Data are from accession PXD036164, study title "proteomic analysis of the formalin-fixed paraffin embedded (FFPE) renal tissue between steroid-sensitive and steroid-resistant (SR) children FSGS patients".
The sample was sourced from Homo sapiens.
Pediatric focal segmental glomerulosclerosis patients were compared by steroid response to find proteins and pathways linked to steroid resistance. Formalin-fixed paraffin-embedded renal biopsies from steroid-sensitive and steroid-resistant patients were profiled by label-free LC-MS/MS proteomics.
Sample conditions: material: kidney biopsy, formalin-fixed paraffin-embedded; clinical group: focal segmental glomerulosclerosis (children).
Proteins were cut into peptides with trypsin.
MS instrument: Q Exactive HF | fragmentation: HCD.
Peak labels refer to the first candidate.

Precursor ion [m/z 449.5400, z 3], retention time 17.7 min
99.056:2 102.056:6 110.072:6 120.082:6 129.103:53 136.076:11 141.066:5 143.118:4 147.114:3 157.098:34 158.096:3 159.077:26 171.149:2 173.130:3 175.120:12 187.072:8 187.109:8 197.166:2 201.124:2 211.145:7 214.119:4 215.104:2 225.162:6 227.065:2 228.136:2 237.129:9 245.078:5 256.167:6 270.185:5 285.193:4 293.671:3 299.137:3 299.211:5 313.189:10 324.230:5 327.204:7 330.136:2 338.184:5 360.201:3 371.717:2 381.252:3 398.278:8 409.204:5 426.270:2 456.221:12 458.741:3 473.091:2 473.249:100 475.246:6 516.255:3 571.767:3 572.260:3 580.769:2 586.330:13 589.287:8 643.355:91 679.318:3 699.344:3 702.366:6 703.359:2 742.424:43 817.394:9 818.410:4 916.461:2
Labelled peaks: 102.056 -> imm. E, 110.072 -> imm. H, 136.076 -> imm. Y, 158.096 -> y1-NH3, 159.077 -> a2, 175.120 -> y1, 187.072 -> b2, 338.184 -> y2, 409.204 -> y6^2, 458.741 -> y7^2, 475.246 -> y3, 516.255 -> y8^2, 571.767 -> y9-H2O^2, 572.260 -> y4-NH3, 580.769 -> y9^2, 589.287 -> y4, 702.366 -> y5, 817.394 -> y6, 916.461 -> y7
Interpretation: DAEDVDLNHYR
Est. probability: 99%
Close rivals: none close
Mods: none; Molecular formula: C56H83N17O22; Calculated mass: 1345.5899 Da; Precursor mass error: +6.2 ppm; Cleavages seen: 9 of 10; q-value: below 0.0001; Taxon: Homo sapiens